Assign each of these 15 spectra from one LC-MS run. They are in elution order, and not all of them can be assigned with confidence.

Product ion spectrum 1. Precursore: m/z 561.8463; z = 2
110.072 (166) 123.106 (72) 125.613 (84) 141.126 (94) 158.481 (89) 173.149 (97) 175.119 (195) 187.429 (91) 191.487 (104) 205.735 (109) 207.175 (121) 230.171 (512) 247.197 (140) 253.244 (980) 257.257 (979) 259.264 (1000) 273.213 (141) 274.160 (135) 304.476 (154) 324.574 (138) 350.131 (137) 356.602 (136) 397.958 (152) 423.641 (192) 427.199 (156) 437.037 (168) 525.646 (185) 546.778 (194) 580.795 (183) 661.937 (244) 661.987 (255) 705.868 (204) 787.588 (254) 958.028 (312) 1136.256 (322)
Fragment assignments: nothing assigned
Proposed sequence: none found

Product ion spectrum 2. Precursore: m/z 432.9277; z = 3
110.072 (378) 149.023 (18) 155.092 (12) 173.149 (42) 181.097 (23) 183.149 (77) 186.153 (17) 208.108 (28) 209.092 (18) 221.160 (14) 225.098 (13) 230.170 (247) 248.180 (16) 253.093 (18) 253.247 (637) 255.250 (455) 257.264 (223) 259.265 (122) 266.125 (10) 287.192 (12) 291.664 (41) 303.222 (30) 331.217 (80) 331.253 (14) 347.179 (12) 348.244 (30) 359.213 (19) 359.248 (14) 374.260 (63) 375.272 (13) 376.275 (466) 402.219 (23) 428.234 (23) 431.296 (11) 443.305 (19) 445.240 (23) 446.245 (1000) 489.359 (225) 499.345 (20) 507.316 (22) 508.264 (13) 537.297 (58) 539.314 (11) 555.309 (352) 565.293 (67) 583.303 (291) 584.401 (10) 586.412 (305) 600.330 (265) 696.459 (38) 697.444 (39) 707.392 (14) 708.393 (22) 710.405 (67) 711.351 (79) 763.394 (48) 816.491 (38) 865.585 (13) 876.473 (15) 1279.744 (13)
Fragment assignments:
Imm-H: 110.072
int(DH-28): 225.098
cleaved tag: 230.170
int(DH): 253.093
int(HQ): 266.125
a1: 303.222
b1: 331.217
b4-18^2: 347.179
y1-17: 359.248
y1: 376.275
b2-18: 428.234
b2: 446.245
y2: 489.359
a3: 555.309
b3-18: 565.293
b3: 583.303
y3: 586.412
y4-18: 696.459
y4-17: 697.444
Proposed sequence: (+229.16)-TDHQPIK(+229.16)
Match confidence: probable
Monoisotopic mass: 1295.7603 Da; Matched intensity: 57%; Cleavages seen: 6 of 6; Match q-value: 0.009; Order not shown by the fragments: none

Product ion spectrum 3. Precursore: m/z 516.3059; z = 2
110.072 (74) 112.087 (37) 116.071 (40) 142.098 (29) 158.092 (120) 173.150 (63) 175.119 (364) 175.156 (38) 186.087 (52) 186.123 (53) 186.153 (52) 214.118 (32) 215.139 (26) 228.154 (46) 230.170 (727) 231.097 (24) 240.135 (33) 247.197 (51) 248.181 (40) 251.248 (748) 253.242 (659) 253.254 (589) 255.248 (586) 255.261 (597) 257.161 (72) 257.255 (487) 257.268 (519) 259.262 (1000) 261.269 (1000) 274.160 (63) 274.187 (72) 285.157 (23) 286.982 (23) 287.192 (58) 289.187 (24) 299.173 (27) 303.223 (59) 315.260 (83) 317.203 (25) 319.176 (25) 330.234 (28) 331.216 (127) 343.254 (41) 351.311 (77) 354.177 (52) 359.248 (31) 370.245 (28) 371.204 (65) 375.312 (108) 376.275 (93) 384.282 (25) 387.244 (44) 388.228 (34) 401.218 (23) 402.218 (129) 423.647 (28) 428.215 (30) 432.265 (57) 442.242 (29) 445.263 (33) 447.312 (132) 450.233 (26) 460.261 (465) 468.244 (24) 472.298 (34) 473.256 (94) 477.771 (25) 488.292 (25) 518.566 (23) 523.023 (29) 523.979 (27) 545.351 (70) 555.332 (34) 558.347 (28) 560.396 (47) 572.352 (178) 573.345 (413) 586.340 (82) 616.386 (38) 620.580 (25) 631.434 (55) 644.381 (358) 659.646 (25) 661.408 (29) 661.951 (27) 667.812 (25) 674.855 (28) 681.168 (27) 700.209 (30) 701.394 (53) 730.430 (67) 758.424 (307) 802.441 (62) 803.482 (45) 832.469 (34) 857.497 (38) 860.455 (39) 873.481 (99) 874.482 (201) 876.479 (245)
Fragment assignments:
Imm-R-17: 112.087
y1-17: 158.092
y1: 175.119
cleaved tag: 230.170
y2-17: 257.161
y2: 274.187
a1: 303.223
b1: 331.216
y3-17: 371.204
y3: 388.228
y4-17: 442.242
a3: 545.351
b3-18: 555.332
b3: 573.345
a4: 616.386
b4: 644.381
y6: 701.394
a5: 730.430
b5: 758.424
b6: 857.497
Proposed sequence: (+229.16)-TIEANVR
Match confidence: possible
Alternative assignments: (+229.16)-TEIANVR [unlikely]
The peaks leave doubt about the order of one residue pair.

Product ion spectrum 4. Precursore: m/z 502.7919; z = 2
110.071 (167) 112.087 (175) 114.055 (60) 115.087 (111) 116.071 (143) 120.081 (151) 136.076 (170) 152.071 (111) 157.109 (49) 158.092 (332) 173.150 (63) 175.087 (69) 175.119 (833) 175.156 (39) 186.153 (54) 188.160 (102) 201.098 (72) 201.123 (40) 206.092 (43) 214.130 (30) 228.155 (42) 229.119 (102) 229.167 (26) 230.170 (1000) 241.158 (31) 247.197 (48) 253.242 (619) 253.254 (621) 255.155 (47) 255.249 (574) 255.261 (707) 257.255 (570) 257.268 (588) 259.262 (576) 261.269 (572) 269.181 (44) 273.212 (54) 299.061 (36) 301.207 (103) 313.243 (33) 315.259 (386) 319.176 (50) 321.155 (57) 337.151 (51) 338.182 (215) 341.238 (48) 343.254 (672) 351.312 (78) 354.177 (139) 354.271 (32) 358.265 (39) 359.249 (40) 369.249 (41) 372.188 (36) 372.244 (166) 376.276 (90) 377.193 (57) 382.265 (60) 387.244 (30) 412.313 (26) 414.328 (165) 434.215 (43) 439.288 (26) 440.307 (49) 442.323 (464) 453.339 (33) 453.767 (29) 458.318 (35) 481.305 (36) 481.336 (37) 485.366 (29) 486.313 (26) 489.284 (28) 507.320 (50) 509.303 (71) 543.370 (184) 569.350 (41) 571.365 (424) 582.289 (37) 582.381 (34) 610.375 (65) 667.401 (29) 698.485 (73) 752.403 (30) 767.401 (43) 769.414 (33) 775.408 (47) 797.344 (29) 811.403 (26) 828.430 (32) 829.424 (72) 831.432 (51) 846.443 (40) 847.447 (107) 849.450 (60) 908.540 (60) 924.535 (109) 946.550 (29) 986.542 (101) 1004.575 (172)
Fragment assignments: nothing assigned
Proposed sequence: unassigned

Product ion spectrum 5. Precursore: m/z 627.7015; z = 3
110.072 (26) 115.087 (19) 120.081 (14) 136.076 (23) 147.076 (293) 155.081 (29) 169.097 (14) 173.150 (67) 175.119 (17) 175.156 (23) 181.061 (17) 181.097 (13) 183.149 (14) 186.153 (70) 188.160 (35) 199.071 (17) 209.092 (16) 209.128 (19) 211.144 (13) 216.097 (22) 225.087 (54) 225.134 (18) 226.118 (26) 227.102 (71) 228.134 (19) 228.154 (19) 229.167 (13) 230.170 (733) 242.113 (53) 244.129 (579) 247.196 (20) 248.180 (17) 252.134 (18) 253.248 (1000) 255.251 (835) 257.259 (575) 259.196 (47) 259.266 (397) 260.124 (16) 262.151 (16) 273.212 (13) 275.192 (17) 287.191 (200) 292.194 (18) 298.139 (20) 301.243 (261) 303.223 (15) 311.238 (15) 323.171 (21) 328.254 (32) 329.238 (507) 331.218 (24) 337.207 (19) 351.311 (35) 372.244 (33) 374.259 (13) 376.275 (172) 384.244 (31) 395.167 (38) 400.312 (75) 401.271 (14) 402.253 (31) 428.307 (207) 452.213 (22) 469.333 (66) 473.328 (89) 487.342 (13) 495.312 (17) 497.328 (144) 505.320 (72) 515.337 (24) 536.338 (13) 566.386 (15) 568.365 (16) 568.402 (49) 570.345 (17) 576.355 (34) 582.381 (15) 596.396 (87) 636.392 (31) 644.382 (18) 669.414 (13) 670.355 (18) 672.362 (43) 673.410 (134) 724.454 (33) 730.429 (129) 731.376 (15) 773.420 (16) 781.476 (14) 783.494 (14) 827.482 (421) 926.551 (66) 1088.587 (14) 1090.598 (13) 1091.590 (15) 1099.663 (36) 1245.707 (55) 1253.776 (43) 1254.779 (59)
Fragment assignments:
Imm-Y: 136.076
cleaved tag: 230.170
a1: 303.223
b1: 331.218
a2: 374.259
y1: 376.275
b2-18: 384.244
b2: 402.253
y2: 473.328
a3: 487.342
b3-18: 497.328
b3: 515.337
y3: 636.392
b4: 644.382
b5: 773.420
b7: 1245.707
Proposed sequence: (+229.16)-TALEEK(+229.16)DYPK(+229.16)
Match confidence: probable
Monoisotopic mass: 1880.0864 Da; Matched intensity: 16%; Cleavages seen: 8 of 9; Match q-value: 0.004; Order not shown by the fragments: K6-D7

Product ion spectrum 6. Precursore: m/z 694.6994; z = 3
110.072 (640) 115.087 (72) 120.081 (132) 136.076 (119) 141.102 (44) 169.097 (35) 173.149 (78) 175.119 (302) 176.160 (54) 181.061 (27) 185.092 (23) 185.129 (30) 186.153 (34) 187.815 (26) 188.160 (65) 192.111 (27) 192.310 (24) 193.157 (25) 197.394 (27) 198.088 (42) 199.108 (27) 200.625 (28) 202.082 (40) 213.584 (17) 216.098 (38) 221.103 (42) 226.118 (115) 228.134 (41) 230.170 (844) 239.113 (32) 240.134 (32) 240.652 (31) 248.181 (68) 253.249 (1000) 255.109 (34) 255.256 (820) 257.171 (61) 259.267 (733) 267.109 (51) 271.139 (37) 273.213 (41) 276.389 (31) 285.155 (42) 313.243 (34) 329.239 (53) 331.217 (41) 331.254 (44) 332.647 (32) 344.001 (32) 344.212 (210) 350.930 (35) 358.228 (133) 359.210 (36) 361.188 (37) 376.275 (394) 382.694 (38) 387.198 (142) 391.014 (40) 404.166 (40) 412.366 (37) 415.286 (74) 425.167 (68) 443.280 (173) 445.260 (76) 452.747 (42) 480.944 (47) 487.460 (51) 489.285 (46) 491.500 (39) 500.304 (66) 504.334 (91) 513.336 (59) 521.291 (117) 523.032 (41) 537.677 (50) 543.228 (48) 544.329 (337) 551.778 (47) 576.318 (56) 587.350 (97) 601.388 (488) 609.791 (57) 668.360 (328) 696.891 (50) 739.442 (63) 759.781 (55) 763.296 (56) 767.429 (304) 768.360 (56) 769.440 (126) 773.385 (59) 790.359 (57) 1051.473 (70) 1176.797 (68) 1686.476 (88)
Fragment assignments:
Imm-H: 110.072
Imm-F: 120.081
Imm-Y: 136.076
cleaved tag: 230.170
b1: 358.228
y1: 376.275
b5^2: 452.747
y2: 504.334
b2: 521.291
y3: 601.388
b3: 668.360
b4: 767.429
Proposed sequence: (+229.16)-QYFVHM(+15.99)DDTVPQK(+229.16)
Match confidence: likely

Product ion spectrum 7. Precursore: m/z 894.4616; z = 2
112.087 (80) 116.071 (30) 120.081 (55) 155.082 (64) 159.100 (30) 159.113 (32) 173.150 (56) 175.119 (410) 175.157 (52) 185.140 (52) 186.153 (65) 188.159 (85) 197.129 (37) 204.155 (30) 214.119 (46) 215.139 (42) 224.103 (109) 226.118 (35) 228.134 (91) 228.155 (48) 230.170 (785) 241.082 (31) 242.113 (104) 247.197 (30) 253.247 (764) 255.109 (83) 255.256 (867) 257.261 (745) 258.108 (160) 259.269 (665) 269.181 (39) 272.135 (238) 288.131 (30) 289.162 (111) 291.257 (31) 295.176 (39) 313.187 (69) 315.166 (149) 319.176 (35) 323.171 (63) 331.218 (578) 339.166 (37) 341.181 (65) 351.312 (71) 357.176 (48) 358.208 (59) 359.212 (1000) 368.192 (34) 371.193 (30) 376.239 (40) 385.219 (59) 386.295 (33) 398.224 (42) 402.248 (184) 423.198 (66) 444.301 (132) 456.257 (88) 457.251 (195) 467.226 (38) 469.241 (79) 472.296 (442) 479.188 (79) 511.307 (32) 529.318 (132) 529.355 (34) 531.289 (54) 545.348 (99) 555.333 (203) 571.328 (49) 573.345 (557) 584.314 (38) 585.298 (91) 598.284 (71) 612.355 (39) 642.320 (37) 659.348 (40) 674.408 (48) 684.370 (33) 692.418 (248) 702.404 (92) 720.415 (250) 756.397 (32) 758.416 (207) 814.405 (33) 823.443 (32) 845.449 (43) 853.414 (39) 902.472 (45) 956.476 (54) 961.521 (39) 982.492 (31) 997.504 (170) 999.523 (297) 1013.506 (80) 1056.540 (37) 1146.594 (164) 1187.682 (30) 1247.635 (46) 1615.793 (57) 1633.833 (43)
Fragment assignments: nothing assigned
Proposed sequence: unknown

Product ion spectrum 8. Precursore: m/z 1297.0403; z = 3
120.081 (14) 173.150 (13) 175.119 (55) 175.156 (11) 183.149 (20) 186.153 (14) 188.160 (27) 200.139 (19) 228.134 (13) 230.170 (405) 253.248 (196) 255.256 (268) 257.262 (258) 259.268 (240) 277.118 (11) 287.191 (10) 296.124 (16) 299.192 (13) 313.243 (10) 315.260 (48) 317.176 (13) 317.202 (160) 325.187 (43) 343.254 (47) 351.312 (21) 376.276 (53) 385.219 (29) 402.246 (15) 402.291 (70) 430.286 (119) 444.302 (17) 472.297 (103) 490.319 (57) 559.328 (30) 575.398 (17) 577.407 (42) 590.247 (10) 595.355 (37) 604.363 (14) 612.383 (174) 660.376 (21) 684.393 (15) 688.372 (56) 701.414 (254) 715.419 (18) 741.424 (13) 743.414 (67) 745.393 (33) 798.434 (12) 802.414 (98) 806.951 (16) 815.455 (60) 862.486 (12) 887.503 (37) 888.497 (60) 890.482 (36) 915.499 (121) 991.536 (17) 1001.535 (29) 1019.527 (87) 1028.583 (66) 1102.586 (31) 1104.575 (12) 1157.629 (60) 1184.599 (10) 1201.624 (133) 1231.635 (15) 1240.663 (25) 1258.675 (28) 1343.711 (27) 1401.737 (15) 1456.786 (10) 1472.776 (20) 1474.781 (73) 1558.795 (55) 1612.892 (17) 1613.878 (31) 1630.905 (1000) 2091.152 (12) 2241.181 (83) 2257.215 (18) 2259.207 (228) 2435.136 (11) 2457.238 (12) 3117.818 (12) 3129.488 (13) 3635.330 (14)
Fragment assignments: nothing assigned
Proposed sequence: no peptide assigned

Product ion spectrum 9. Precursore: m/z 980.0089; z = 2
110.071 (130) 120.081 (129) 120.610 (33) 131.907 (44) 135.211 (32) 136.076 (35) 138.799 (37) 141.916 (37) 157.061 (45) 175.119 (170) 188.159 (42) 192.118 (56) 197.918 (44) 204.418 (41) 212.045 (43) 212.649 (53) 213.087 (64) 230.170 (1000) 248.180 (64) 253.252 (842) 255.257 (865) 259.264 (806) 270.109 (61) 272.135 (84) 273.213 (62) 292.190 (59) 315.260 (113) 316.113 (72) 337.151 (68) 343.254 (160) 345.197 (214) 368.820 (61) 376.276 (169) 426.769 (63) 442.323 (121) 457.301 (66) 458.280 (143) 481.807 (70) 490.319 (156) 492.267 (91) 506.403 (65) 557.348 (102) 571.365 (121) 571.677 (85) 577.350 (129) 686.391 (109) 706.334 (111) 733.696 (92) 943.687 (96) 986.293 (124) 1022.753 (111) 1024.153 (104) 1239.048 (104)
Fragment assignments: nothing assigned
Proposed sequence: unassigned

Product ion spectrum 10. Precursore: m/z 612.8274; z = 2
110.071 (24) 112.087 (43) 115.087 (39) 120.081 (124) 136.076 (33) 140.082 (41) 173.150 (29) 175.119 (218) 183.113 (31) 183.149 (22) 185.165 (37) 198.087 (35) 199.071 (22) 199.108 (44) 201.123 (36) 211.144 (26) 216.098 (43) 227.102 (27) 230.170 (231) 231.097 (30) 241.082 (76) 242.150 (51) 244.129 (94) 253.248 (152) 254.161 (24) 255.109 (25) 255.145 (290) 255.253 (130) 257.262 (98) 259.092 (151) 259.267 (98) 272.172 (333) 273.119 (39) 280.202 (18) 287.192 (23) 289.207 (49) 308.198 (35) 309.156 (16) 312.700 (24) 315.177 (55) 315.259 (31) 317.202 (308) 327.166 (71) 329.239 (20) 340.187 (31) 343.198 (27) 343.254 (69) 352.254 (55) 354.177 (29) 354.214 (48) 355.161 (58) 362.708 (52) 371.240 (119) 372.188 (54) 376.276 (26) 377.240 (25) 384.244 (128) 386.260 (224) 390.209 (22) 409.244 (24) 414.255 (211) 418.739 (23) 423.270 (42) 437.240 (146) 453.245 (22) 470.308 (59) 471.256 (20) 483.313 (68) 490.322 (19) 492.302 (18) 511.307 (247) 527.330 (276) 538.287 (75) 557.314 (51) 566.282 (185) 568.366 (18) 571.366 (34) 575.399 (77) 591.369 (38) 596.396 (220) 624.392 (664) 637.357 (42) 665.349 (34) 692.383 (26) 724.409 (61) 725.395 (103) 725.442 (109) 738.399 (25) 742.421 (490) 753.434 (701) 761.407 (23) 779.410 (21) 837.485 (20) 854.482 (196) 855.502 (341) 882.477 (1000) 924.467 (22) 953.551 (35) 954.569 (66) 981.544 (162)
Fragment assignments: nothing assigned
Proposed sequence: no reliable match
Seems to contain ions of: (+229.16)-SPPIEEVIQSGVVPR (3+, m/z 612.69): y1 175.119, y2 272.172, y3 371.240, b2 414.255, y4 470.308, b3 511.307, y5 527.330, b4 624.392, y7 742.421, b5 753.434, y8 855.502, b6 882.477, y9 954.569, b7 981.544

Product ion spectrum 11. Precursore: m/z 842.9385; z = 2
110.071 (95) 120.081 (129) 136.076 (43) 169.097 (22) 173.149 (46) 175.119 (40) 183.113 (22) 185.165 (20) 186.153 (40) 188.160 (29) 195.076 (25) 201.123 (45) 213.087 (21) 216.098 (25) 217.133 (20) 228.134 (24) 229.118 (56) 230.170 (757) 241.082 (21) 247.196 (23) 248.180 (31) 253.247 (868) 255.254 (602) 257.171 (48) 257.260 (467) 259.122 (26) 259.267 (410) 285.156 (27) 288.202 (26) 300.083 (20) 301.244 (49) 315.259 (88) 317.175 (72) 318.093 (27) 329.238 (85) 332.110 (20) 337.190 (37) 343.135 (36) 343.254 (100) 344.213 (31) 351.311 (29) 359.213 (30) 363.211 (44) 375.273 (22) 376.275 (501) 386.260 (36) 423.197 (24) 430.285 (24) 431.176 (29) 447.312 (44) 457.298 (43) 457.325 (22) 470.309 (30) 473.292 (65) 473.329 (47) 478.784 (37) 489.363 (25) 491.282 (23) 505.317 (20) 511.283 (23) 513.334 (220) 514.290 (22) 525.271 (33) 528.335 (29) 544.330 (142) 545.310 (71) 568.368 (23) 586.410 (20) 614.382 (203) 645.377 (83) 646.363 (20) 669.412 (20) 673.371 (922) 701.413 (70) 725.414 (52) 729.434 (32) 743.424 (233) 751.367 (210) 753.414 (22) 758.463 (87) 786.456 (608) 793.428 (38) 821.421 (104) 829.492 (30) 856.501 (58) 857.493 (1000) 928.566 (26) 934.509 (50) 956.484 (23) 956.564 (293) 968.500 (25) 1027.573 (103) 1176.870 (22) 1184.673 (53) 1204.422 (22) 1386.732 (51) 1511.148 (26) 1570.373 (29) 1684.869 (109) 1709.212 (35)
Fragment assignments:
Imm-F: 120.081
cleaved tag: 230.170
a1: 315.259
b1: 343.254
y1: 376.275
b2: 430.285
y2: 525.271
b3: 545.310
y4: 751.367
a5: 793.428
b5: 821.421
b6: 934.509
precursor: 1684.869
Proposed sequence: [+229.1629]-ISDEFIPEC[+45.9877]K[+229.1629]
Match confidence: possible
Probable co-eluting peptide: (+229.16)-VGSAEIAVLDSDLGNIETHK(+229.16) (3+, m/z 842.80): b2 386.260, b3 473.292, y2 513.334, b4 544.330, y3 614.382, b5 673.371, y4 743.424, b6 786.456, b7 857.493, b8 956.564, y7 1027.573, b10 1184.673, b12 1386.732

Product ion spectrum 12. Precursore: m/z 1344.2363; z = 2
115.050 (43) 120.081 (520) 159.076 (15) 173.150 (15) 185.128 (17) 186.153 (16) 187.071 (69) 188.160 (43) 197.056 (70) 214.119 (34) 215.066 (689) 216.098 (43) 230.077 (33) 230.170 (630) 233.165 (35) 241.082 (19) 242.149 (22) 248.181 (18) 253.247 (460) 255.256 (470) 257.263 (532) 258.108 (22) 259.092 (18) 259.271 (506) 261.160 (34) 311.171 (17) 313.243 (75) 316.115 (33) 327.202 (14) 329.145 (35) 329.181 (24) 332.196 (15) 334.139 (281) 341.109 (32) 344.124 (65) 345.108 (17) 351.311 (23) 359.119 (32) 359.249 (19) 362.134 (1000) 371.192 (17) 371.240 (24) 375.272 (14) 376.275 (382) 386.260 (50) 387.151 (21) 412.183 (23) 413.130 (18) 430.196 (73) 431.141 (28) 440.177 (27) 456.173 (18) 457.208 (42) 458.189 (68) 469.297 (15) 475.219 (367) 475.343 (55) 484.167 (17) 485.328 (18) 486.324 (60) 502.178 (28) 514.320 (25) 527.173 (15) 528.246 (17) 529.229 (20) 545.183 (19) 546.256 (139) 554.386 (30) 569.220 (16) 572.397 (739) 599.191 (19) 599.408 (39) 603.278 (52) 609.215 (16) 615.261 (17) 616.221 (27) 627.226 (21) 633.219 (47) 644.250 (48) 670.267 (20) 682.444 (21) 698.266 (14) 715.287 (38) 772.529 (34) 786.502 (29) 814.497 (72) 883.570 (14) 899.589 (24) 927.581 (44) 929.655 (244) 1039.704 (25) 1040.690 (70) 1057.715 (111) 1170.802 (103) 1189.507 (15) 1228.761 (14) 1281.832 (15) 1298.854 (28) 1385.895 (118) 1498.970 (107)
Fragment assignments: nothing assigned
Proposed sequence: unknown

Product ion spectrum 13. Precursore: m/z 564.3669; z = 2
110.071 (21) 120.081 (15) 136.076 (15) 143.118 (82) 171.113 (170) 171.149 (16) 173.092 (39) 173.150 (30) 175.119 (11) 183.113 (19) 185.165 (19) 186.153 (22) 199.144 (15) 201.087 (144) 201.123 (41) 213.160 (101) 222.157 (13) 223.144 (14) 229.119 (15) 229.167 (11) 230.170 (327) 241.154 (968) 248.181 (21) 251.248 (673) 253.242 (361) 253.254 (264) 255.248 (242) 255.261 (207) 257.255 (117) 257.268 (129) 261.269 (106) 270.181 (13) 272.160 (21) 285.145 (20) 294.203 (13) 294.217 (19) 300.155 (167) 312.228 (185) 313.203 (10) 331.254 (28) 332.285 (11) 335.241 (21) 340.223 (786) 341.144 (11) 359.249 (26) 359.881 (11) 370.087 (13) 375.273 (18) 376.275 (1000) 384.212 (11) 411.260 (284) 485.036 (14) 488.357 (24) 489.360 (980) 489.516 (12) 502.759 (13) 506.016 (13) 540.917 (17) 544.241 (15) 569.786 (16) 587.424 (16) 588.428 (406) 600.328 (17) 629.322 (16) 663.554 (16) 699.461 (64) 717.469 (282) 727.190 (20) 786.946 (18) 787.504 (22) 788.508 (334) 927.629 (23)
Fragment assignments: nothing assigned
Proposed sequence: not identified

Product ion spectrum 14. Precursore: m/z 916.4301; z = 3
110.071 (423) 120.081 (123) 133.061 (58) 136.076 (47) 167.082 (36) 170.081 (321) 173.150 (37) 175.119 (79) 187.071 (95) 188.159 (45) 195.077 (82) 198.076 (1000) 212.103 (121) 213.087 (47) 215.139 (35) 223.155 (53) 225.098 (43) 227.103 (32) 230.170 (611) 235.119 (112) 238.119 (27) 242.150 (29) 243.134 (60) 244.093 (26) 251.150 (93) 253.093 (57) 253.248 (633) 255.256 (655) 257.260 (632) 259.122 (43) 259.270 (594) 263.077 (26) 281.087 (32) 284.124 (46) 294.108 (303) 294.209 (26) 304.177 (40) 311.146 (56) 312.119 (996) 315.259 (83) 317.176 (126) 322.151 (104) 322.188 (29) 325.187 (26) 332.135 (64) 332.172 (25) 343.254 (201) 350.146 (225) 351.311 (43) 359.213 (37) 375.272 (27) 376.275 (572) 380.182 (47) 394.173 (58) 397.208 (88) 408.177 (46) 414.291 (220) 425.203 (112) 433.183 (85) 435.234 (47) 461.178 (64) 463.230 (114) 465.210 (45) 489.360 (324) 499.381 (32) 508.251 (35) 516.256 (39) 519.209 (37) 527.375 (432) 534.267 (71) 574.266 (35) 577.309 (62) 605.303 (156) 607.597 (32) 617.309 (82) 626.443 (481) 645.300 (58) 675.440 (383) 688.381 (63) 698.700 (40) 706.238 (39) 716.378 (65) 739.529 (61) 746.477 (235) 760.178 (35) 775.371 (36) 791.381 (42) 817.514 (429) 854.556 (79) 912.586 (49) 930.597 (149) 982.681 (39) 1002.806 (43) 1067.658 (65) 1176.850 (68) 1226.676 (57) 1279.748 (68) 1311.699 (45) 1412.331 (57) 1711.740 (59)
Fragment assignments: nothing assigned
Proposed sequence: none found

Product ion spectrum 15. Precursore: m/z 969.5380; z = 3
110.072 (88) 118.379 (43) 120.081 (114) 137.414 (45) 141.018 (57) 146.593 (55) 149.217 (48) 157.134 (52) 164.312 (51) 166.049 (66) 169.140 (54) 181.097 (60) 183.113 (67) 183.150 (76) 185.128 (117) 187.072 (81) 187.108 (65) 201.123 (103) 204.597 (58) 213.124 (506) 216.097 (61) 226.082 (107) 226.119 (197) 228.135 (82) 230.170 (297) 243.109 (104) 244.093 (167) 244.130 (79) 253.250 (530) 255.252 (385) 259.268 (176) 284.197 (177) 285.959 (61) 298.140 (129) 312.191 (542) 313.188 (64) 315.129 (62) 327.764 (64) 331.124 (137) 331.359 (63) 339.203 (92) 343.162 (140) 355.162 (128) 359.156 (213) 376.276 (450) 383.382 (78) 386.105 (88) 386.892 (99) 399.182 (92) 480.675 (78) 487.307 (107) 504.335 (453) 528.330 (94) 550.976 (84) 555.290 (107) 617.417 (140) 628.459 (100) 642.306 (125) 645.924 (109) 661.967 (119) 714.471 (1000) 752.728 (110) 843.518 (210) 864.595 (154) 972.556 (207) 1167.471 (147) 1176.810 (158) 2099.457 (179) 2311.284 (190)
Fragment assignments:
a2: 185.128
b2: 213.124
cleaved tag: 230.170
a3: 284.197
b3: 312.191
int(LQA): 313.188
int(QDA): 315.129
int(SQD): 331.124
int(PLQ): 339.203
int(VDQ): 343.162
y1: 376.276
y2-17: 487.307
y2: 504.335
y3: 617.417
b6: 642.306
y4: 714.471
y5: 843.518
y6: 972.556
Proposed sequence: (+42.01)-GIVSQDALNQLQALVDQVEEPLQK(+229.16)
Match confidence: probable
Monoisotopic mass: 2905.5600 Da; Matched intensity: 46%; Cleavages seen: 9 of 23; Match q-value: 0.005; Order not shown by the fragments: G1-I2, S4-D6, A7-V18

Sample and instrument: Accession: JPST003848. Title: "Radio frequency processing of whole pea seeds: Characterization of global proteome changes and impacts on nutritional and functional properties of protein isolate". Biological source: Lathyrus oleraceus subsp. oleraceus. Sample details: material: seed protein isolate. Digestion: trypsin. The mass spectrometer used for acquisition was Q Exactive.